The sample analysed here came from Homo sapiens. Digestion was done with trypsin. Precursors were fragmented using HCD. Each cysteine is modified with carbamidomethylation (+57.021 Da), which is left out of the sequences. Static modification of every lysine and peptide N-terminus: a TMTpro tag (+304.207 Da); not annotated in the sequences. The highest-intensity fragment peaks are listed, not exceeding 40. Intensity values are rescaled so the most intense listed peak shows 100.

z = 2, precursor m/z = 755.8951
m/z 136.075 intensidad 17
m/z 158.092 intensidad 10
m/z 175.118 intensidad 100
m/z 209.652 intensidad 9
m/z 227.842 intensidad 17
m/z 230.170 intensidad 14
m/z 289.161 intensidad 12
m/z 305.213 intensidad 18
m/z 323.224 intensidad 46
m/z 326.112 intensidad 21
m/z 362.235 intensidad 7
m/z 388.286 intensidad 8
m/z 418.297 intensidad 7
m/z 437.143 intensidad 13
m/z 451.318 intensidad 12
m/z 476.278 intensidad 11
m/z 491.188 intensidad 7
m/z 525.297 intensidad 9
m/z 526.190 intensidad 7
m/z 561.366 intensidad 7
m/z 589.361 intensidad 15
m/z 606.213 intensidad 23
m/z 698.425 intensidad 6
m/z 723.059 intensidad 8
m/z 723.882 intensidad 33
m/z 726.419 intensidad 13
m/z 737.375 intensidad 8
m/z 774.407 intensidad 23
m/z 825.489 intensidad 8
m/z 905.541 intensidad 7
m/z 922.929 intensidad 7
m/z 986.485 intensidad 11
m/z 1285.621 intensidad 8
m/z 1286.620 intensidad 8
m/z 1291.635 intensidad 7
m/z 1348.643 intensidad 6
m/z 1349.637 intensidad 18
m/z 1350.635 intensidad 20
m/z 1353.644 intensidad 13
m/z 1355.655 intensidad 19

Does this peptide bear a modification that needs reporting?
No, nothing to report.

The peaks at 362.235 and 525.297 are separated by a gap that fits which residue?
That is a gap of 163.062, so it matches tyrosine (Y) (residue mass 163.063).

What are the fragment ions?
imm(Y) 136.075
y1-NH3 158.092
y1 175.118
y2 289.161
whole tag 305.213
b1 362.235
b2 525.297
b4 737.375
y7 774.407
y9 986.485

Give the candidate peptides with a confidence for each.
GYPDTAALENR (confidence 0.99)

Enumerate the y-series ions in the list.
y1, y2, y7 and y9.